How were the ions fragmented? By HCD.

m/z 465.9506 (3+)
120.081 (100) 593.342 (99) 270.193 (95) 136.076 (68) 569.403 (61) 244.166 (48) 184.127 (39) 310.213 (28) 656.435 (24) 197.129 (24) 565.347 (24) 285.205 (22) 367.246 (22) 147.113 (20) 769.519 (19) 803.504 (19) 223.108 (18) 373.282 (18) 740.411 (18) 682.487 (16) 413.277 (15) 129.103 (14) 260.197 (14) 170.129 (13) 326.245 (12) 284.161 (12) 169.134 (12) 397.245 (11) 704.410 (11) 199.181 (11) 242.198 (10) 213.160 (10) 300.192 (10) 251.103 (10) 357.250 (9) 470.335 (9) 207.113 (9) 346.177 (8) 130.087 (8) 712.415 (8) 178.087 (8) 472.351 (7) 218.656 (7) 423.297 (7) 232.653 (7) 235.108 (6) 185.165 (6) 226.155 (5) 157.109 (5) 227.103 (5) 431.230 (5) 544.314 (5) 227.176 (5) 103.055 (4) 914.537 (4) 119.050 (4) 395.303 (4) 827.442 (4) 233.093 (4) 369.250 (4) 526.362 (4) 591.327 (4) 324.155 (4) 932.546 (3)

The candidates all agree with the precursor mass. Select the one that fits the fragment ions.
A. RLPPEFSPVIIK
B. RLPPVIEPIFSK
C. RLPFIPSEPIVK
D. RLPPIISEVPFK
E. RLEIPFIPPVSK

Chosen: A (RLPPEFSPVIIK).

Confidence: 0.99
Marked peaks: y1 147.113, y2 260.197, y3 373.282, y4 472.351, y5 569.403, y5 2+ 285.205, y6 656.435, y7 803.504, y8 932.546, b2 270.193, b3 367.246, b3 2+ 184.127, b4 2+ 232.653, b5 593.342, b6 740.411, b7 827.442, y1-H2O 129.103, y1-NH3 130.087, y8-H2O 914.537, a2 242.198, a5 565.347, a6 712.415, internal PV-CO 169.134, internal VI-CO 185.165, internal PV 197.129, internal II-CO 199.181, internal FS-CO 207.113, internal VI 213.160, internal PE 227.103, internal II 227.176, internal FS 235.108, internal SPV 284.161, internal PVI 310.213, internal PPE 324.155, internal VII 326.245, internal SPVI 397.245, internal PVII 423.297, internal FSPV 431.230, Imm-F 120.081